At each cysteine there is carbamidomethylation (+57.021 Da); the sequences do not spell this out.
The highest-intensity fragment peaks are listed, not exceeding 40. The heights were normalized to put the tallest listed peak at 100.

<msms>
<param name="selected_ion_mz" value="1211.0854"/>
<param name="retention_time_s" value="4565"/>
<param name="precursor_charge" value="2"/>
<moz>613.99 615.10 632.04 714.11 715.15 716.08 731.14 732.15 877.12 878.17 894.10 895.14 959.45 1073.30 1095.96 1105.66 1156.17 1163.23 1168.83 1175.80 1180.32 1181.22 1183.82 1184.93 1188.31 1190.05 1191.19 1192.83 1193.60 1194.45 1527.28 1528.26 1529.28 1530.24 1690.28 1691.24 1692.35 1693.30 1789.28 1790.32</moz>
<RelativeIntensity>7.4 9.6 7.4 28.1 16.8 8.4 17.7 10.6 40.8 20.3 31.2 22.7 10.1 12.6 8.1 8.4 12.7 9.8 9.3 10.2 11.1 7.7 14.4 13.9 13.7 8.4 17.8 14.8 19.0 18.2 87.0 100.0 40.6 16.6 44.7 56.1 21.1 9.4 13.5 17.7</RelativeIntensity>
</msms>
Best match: NVFGDVVYPEVEATNLYYGGSK
How sure: 60%
Observed mass: 2420.156 Da
Fragment ions: {"1527.28": "y14", "877.12": "b8-17", "894.10": "b8", "714.11": "b7-17", "895.14": "b8 iso1", "878.17": "b8-17 iso1", "731.14": "b7", "715.15": "b7-17 iso1", "1073.30": "y10", "732.15": "b7 iso1", "615.10": "b6-17", "613.99": "b6-18", "632.04": "b6"}

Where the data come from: Proteins were cut into peptides with trypsin. Fragmented by CID. Expect fragment mass errors of up to 0.5 m/z.